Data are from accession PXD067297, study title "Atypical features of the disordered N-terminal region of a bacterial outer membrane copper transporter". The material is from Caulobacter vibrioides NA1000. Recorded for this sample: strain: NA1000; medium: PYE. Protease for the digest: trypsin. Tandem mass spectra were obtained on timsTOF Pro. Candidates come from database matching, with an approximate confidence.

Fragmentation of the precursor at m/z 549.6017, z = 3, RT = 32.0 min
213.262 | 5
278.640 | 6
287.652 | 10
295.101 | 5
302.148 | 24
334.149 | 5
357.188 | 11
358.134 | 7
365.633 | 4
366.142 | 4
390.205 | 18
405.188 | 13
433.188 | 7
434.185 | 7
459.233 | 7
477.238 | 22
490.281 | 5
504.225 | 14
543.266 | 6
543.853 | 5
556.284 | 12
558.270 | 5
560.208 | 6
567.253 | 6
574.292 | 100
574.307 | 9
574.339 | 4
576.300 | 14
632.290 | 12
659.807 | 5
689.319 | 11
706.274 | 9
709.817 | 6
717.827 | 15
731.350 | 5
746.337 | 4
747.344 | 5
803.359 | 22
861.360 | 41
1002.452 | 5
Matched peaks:
y4 390.205
y5 +S 477.238
y6 +P 574.292
y6^2 287.652
y7 +D 689.319
y8 +G 746.337
y9 +G 803.359
y11 +AQ 1002.452
y12^2 +M 567.253
y15^2 +PGF 717.827
y5-H2O 459.233
y6-H2O 556.284
y6-H2O^2 278.640
int(PGF) 302.148
int(QGGD) 358.134
int(PGFM) 433.188
int(PGFMA) 504.225
Suggested sequence: VIPGFMAQGGDPSGTGR
Assignment confidence: 0.99
Formula: C70H111N21O23S; Calculated monoisotopic mass: 1645.7882 Da; Explained intensity: 60%; From protein: Peptidyl-prolyl cis-trans isomerase (CCNA_01655, A0A0H3C7Y1); Protein's organism: Caulobacter vibrioides